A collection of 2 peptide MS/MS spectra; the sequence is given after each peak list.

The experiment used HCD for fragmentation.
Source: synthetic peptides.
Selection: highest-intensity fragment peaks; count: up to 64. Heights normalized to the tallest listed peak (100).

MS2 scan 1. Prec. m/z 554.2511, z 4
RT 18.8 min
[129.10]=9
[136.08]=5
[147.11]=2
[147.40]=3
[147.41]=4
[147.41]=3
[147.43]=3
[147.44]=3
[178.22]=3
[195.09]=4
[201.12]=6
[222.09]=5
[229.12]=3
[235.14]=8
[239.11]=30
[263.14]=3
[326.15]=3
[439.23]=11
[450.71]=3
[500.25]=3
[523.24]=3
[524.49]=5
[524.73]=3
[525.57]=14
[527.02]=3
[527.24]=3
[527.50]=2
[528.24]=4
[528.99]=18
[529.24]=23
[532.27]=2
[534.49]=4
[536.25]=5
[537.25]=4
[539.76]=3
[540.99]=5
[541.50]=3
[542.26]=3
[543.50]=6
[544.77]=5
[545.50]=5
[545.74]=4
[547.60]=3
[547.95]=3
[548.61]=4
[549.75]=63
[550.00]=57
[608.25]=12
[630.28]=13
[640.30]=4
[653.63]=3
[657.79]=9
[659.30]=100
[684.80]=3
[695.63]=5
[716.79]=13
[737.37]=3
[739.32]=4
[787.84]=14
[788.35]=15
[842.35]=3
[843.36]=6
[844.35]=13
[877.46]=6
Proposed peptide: THSGEKPYVC(+57.02)SEC(+57.02)GRGFSR (prob. 0.90)
Identified fragments:
* 528.24 = y9²⁺
* 608.25 = y10²⁺
* 657.79 = y11²⁺
* 739.32 = y12²⁺
* 787.84 = y13²⁺
* 525.57 = y13³⁺
* 630.28 = y16³⁺
* 659.30 = y17³⁺
* 528.99 = y18⁴⁺
* 239.11 = b2
* 326.15 = b3
* 640.30 = b6
* 450.71 = b8²⁺
* 500.25 = b9²⁺
* 549.75 = precursor-H2O⁴⁺
* 550.00 = precursor-NH3⁴⁺
* 235.14 = internal YV-CO
* 263.14 = internal YV
* 136.08 = imm Y
* 529.24 = y18⁴⁺+i
* 788.35 = y13²⁺+i

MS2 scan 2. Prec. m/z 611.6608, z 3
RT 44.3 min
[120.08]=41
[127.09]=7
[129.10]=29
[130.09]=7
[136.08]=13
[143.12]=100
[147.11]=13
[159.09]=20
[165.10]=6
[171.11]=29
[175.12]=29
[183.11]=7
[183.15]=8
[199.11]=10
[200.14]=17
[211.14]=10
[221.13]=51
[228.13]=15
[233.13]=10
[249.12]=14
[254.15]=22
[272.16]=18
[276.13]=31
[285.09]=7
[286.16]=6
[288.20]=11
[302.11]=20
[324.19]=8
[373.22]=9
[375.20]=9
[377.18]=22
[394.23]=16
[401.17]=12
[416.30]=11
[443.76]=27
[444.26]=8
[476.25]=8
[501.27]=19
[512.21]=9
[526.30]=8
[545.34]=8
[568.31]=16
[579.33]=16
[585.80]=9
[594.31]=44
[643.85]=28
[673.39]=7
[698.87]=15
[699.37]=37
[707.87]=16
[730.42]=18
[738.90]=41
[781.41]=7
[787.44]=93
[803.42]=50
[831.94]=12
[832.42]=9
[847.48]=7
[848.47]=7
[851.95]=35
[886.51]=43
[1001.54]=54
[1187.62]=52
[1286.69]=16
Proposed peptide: GITFQVWDVGGQEKLR (prob. 0.99)
Identified fragments:
* 175.12 = y1
* 288.20 = y2
* 416.30 = y3
* 545.34 = y4
* 673.39 = y5
* 730.42 = y6
* 787.44 = y7
* 394.23 = y7²⁺
* 886.51 = y8
* 443.76 = y8²⁺
* 1001.54 = y9
* 501.27 = y9²⁺
* 1187.62 = y10
* 594.31 = y10²⁺
* 1286.69 = y11
* 643.85 = y11²⁺
* 707.87 = y12²⁺
* 781.41 = y13²⁺
* 831.94 = y14²⁺
* 171.11 = b2
* 272.16 = b3
* 200.14 = y3-NH3²⁺
* 585.80 = y10-NH3²⁺
* 698.87 = y12-H2O²⁺
* 699.37 = y12-NH3²⁺
* 254.15 = b3-H2O
* 143.12 = a2
* 221.13 = internal TF-CO
* 228.13 = internal QV
* 249.12 = internal TF
* 276.13 = internal FQ
* 286.16 = internal VW
* 302.11 = internal WD
* 375.20 = internal FQV
* 377.18 = internal TFQ
* 476.25 = internal TFQV
* 120.08 = imm F
* 159.09 = imm W